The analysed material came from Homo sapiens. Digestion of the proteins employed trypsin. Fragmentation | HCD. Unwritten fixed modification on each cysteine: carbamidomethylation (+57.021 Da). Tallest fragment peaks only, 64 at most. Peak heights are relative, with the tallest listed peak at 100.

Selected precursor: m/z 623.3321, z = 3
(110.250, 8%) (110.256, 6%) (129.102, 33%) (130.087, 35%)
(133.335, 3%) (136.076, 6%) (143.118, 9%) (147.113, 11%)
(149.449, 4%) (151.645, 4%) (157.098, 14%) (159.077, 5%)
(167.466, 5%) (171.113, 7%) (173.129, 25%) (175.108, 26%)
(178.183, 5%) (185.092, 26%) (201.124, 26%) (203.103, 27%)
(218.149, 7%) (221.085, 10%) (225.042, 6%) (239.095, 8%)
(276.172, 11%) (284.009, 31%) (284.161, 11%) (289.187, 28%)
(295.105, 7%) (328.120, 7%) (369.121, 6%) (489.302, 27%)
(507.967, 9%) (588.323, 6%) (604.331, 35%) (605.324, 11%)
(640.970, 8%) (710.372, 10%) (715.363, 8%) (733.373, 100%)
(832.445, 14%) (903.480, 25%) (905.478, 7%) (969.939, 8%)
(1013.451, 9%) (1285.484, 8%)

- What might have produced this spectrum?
  TTVFKSLGMAVEDTVAAK
How sure: confident

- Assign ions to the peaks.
  y1-H2O+ 129.10
y1-NH3+ 130.09
int. LG-CO 143.12
y1+ 147.11
int. LG 171.11
a2+ 175.11
b2-H2O+ 185.09
y2-NH3+ 201.12
b2+ 203.10
y2+ 218.15
int. FK 276.17
b3-H2O+ 284.16
y3+ 289.19
y5+ 489.30
y6+ 604.33
y14++ 710.37
y7-H2O+ 715.36
y7+ 733.37
y8+ 832.45
y9+ 903.48